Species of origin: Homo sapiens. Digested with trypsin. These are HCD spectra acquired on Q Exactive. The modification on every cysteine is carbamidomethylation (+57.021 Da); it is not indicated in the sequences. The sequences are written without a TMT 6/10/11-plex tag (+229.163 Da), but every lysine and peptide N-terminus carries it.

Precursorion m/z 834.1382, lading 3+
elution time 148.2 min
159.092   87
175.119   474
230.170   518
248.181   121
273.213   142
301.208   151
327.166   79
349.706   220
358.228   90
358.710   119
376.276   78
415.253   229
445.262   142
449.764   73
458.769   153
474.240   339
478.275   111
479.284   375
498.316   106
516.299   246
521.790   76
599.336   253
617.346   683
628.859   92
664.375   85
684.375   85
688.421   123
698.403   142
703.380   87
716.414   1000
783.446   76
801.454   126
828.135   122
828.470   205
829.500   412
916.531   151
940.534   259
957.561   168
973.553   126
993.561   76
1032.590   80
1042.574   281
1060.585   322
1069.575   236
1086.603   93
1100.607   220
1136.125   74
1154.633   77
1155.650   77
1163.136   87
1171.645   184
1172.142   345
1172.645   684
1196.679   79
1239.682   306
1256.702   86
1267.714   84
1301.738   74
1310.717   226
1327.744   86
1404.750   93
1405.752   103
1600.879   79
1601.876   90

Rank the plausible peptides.
1. AGSATVLSGSIAGLEGGSQLALRR, confident, 99%

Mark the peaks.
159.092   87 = ?
175.119   474 = y1
230.170   518 = intact tag
248.181   121 = ?
273.213   142 = a1
301.208   151 = b1
327.166   79 = ?
349.706   220 = ?
358.228   90 = b2
358.710   119 = ?
376.276   78 = ?
415.253   229 = ?
445.262   142 = b3
449.764   73 = ?
458.769   153 = ?
474.240   339 = ?
478.275   111 = ?
479.284   375 = y9 2+
498.316   106 = y4-NH3
516.299   246 = b4
521.790   76 = ?
599.336   253 = b5-H2O
617.346   683 = b5
628.859   92 = y12 2+
664.375   85 = y13 2+
684.375   85 = ?
688.421   123 = a6
698.403   142 = b6-H2O
703.380   87 = ?
716.414   1000 = b6
783.446   76 = ?
801.454   126 = ?
828.135   122 = precursor-H2O 3+
828.470   205 = precursor-NH3 3+
829.500   412 = b7
916.531   151 = b8
940.534   259 = y9-NH3
957.561   168 = y9
973.553   126 = b9
993.561   76 = ?
1032.590   80 = a10
1042.574   281 = b10-H2O
1060.585   322 = b10
1069.575   236 = y10-NH3
1086.603   93 = y10
1100.607   220 = y23 2+
1136.125   74 = ?
1154.633   77 = ?
1155.650   77 = b11-H2O
1163.136   87 = ?
1171.645   184 = ?
1172.142   345 = ?
1172.645   684 = ?
1196.679   79 = ?
1239.682   306 = y12-NH3
1256.702   86 = y12
1267.714   84 = ?
1301.738   74 = b13
1310.717   226 = y13-NH3
1327.744   86 = y13
1404.750   93 = ?
1405.752   103 = ?
1600.879   79 = b16
1601.876   90 = b16 isotope

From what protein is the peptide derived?
Unconventional myosin-XVIIIa (MYO18A, Q92614), residues 978 to 1001.

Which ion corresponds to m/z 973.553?
m/z: 973.553 | Ion: b9 | Description: the first 9 residues (AGSATVLSG), charge 1+

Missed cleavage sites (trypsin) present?
The peptide has 1, after R23.

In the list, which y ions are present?
y1, y9, y10, y12, y13 and y23.